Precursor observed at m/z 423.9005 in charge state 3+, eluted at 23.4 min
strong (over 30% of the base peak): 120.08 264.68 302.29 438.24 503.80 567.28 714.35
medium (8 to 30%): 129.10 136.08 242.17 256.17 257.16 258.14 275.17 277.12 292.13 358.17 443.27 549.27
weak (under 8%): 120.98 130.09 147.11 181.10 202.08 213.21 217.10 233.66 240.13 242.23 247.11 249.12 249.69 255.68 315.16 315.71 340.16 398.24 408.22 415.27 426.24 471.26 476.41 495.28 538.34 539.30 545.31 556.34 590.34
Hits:
#1 LKNSLFEYQK (confidence 0.99)
Formula: C59H92N14O17
Calculated mass: 1268.6765 Da
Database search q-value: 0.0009
From protein: Fibrinogen alpha chain (FGA, P02671)
Protein positions: 88-97
Peak identities:
imm(F)	120.08
y1-H2O	129.10
y1-NH3	130.09
imm(Y)	136.08
y1	147.11
NS internal	202.08
FE-CO internal	249.12
y2-H2O	257.16
y2-NH3	258.14
y2	275.17
FE internal	277.12
YQ internal	292.13
NSL internal	315.16
b7-NH3++	408.22
a4	415.27
b4-NH3	426.24
y3	438.24
b4	443.27
b5-H2O	538.34
y4-H2O	549.27
b5	556.34
y4	567.28
y5	714.35

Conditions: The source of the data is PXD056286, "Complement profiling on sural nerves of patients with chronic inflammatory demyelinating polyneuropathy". The origin of the sample is Homo sapiens. Digestion of the proteins employed trypsin. Spectra were recorded on Q Exactive HF using HCD fragmentation.